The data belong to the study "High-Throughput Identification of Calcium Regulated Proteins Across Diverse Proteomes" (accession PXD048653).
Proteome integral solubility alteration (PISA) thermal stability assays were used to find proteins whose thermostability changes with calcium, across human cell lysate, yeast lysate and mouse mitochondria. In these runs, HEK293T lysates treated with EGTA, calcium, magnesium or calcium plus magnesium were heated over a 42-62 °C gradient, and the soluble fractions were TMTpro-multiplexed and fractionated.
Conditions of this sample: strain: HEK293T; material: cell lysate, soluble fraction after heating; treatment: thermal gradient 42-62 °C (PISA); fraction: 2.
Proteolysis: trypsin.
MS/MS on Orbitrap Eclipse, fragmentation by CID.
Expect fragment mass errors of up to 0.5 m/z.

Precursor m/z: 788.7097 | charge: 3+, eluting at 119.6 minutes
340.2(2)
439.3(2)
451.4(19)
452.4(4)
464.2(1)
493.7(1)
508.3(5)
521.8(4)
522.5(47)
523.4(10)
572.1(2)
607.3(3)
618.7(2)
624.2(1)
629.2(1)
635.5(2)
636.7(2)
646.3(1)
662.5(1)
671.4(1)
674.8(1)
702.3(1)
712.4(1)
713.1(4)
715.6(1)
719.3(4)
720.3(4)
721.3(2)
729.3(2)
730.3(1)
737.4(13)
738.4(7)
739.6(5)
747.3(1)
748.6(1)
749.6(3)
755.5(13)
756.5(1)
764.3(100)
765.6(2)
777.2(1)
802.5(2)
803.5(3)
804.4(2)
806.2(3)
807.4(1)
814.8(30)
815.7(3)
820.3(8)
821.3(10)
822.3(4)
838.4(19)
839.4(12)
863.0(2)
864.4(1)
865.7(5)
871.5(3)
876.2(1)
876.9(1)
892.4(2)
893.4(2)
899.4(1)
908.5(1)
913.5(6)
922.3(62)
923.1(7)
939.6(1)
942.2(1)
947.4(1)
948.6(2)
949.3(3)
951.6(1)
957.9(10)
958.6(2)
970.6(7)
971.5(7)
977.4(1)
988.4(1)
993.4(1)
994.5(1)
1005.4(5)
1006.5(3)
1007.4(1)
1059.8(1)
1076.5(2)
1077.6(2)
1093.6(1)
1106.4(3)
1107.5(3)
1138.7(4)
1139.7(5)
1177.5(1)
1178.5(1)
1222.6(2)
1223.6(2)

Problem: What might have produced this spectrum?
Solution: FDSNC(cam)ITPGTEFMDNLAK(tmtpro) (confidence 99%)

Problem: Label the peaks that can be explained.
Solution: 451.4 = y1 | 522.5 = y2 | 635.5 = y3 | 749.6 = y4 | 572.1 = y7^2 | 764.3 = y11^2 | 814.8 = y12^2 | 737.4 = b6 | 838.4 = b7 | 922.3 = b16^2 | 957.9 = b17^2 | 607.3 = b5-NH3 | 719.3 = b6-H2O | 720.3 = b6-NH3 | 820.3 = b7-H2O | 821.3 = b7-NH3 | 452.4 = y1 M+1 | 523.4 = y2 M+1 | 721.3 = b6-NH3 M+1 | 738.4 = b6 M+1 | 822.3 = b7-NH3 M+1 | 839.4 = b7 M+1